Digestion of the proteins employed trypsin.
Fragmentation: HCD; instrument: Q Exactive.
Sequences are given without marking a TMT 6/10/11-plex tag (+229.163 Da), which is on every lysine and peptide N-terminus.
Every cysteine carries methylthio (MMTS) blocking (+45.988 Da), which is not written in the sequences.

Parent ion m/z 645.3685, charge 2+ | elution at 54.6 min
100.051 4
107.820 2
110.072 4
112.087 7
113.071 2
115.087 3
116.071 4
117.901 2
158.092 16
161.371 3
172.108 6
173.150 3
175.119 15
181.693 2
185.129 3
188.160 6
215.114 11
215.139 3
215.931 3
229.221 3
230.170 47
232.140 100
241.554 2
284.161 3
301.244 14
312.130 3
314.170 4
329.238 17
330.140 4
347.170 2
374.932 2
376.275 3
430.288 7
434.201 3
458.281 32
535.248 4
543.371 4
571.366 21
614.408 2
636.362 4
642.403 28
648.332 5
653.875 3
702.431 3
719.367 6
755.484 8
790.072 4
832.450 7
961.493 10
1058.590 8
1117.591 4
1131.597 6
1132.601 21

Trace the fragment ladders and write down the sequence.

Precursor: m/z 645.3685; charge: 2+; neutral mass: 1288.722 Da.

y series | from C-terminus | start H2O + H+ (19.018):
y1 175.119: +156.101 = R
y2 232.140: +57.021 = G
y3 347.170: +115.030 = D
y4 434.201: +87.031 = S
y5 535.248: +101.047 = T
y6 648.332: +113.084 = L/I
y7 719.367: +71.035 = A
y8 832.450: +113.083 = L/I
y9 961.493: +129.043 = E
End of the y ladder to MH+: 328.24 = V with the terminal +229.16

b ladder (N-terminus first), start = proton (1.007):
b1 329.238: +328.231 = V with the terminal +229.16
b2 458.281: +129.043 = E
b3 571.366: +113.085 = L/I
b4 642.403: +71.037 = A
b5 755.484: +113.081 = L/I
b? 1058.590: +303.106 = a stretch of undetermined residues
Subtract the last b ion from the whole peptide (MH+, less water): 213.13 = maybe G + R, or N + V; order not shown

Record: peptide VELALTSDGR, matched; mass 1288.719 Da, calculated. The ladders do not distinguish L from I.

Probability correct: 99%
Assignments:
- 112.087: immonium R-NH3
- 158.092: y1-NH3
- 175.119: y1
- 185.129: internal LA
- 215.114: y2-NH3
- 215.139: internal LT
- 230.170: whole tag
- 232.140: y2
- 301.244: a1
- 314.170: internal ELA
- 329.238: b1
- 330.140: y3-NH3
- 347.170: y3
- 430.288: a2
- 434.201: y4
- 458.281: b2
- 535.248: y5
- 543.371: a3
- 571.366: b3
- 614.408: a4
- 636.362: precursor-H2O++
- 642.403: b4
- 648.332: y6
- 719.367: y7
- 755.484: b5
- 832.450: y8
- 961.493: y9
- 1058.590: b8